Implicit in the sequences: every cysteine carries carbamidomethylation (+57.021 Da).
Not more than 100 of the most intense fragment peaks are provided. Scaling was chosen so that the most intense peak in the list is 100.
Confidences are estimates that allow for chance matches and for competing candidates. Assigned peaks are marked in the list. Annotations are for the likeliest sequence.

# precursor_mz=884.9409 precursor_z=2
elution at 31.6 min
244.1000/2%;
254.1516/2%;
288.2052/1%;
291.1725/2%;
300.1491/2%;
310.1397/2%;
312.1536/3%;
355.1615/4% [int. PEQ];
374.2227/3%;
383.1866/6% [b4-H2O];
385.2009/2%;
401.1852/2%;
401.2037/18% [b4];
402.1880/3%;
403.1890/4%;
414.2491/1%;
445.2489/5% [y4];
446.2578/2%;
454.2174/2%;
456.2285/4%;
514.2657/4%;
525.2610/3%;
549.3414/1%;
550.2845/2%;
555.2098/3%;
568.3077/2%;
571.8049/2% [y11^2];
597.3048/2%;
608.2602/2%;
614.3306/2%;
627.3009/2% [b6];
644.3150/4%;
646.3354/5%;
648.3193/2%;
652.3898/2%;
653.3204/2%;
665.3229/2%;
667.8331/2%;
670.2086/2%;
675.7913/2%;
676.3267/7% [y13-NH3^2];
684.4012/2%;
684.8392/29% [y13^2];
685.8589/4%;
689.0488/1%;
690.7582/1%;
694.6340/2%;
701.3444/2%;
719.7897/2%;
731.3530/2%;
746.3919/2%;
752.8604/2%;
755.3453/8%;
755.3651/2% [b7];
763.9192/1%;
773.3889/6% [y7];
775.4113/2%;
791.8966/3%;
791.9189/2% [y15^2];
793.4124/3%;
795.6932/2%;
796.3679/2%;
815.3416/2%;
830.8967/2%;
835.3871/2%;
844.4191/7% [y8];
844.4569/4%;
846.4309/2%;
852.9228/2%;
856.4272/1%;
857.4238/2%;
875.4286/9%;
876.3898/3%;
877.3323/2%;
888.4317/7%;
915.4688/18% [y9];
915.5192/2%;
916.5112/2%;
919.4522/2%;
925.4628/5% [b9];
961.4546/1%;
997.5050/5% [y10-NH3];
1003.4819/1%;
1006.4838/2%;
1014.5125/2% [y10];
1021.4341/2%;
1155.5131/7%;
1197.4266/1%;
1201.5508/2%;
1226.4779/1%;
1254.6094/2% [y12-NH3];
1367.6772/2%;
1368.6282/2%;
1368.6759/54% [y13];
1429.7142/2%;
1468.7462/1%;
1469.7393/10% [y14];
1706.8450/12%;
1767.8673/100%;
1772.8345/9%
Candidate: ADLTPEQVAAQAEAAQR
How sure: high, 99%
Chemical formula: C73H121N23O28 | Precursor error: -4.5 ppm | Matched intensity: 37% | Cleavages seen: 9 of 16 | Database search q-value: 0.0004 | Neutral mass: 1767.867 Da | Cleavage: one end was not made by the enzyme

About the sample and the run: The analysed material came from Caulobacter vibrioides NA1000. Sample details: strain: NA1000; medium: PYE. Digestion protease: trypsin. The data come from timsTOF Pro.